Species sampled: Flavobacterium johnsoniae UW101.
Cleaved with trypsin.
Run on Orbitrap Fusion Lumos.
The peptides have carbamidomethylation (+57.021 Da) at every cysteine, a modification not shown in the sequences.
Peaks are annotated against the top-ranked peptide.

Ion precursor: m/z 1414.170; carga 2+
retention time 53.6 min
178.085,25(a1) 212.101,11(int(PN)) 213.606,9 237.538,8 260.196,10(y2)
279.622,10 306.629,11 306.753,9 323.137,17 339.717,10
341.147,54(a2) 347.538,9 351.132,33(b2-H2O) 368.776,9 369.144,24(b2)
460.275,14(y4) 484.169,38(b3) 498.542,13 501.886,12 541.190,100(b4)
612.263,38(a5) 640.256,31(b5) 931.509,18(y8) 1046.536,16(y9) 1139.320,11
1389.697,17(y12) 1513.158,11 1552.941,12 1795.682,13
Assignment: [Acetyl]-YYDGVIPTPNEFTEIDEQTLAELK (0.40); else another sequence or form (0.60)
Observed mass: 2826.325 Da